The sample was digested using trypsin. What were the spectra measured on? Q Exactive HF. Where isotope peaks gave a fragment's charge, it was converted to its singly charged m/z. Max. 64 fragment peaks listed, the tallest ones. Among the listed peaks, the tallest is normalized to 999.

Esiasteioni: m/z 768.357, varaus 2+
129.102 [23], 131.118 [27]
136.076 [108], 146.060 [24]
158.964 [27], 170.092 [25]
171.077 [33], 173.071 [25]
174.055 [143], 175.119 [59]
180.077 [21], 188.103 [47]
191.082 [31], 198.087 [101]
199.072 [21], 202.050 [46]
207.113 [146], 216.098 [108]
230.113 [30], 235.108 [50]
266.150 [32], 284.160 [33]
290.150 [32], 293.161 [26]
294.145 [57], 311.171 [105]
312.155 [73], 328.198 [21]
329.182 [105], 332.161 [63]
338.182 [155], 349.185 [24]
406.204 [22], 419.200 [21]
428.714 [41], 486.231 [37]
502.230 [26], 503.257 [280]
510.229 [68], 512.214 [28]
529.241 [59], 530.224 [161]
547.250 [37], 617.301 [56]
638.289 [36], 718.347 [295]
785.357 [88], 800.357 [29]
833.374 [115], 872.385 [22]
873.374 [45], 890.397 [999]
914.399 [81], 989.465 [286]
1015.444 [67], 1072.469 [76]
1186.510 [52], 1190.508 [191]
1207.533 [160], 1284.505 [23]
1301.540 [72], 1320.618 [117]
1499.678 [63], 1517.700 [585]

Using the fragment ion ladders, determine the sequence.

For precursor m/z 768.357 and charge 2+: neutral mass 1534.699 Da.

From the C-terminus, the y series, with water plus one proton (19.018) as its origin:
y1 175.119: +156.101 = R
y3 349.185: +174.066 = a gap consistent with S + S
y4 406.204: +57.019 = G
y5 503.257: +97.053 = P
y6 617.301: +114.044 = N
y7 718.347: +101.046 = T
y8 833.374: +115.027 = D
y9 890.397: +57.023 = G
y10 989.465: +99.068 = V
y? 1207.533: +218.068 = a gap (could be A + M(+15.99), or M + S, in either order)
y? 1320.618: +113.085 = L/I
MH+ exceeds the last y ion by 215.09, corresponding to a gap (could be N + T, or Q + S, in either order)

Take a proton (1.007) as the start and read the b series from the N-terminus:
b2 216.098: +215.091 = a gap (could be N + T, or Q + S, in either order)
b3 329.182: +113.084 = L/I
b? 547.250: +218.068 = a gap (could be A + M(+15.99), or M + S, in either order)

Partial sequence: [215.091 Da]L[218.068 Da]VGDTNPG[174.066 Da]R. L stands for leucine or isoleucine, which have the same mass.

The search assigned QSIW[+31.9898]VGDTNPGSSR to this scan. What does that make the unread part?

QS weighs 215.091, for the gap of 215.091.
W[+31.9898] weighs 218.069, for the gap of 218.068.
SS weighs 174.064, for the gap of 174.066.
Peptide mass: 1534.701 Da (calculated).

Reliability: 0.90
Fragment annotation: y1+ at 175.12, y3+ at 349.19, y4+ at 406.20, y5+ at 503.26, y6+ at 617.30, y7+ at 718.35, y8+ at 833.37, y9+ at 890.40, y10+ at 989.47, y11+ at 1207.53, y12+ at 1320.62, b2+ at 216.10, b3+ at 329.18, b4+ at 547.25, y5-NH3+ at 486.23, y9-H2O+ at 872.39, y9-NH3+ at 873.37, y11-NH3+ at 1190.51, b2-H2O+ at 198.09, b2-NH3+ at 199.07, b3-H2O+ at 311.17, b3-NH3+ at 312.16, b4-H2O+ at 529.24, b4-NH3+ at 530.22, b7-H2O+ at 800.36, b9-H2O+ at 1015.44, a2+ at 188.10, internal IW[+31.9898] at 332.16